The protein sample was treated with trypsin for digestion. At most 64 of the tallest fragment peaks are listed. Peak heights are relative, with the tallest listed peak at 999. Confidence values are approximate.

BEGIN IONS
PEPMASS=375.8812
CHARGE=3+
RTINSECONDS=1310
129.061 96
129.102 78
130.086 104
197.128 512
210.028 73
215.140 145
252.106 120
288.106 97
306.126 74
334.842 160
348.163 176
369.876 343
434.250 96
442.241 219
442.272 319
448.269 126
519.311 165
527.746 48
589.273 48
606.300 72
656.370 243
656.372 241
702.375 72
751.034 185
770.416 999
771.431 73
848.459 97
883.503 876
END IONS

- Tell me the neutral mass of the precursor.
  The calculation (m/z − 1.00728) × 3 returns 1124.622 Da.

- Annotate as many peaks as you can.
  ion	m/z
y4+	448.269
y5+ +A	519.311
y6+ +H	656.372
y7+ +N	770.416
y8+ +L	883.503
y1-H2O+	129.102
y1-NH3+	130.086
a2+	215.140
precursor-H2O+++	369.876

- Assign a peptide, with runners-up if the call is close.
    EILNHASTIK, 0.99

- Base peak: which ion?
  The ion at m/z 770.416 is y7+, corresponding to the last 7 residues (NHASTIK), charge 1+.

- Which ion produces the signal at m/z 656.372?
  m/z 656.372, ion y6+, the last 6 residues (HASTIK), charge 1+.

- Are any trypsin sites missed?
  No.

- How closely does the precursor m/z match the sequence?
  Theoretical m/z 375.8803; mass error +2.5 ppm.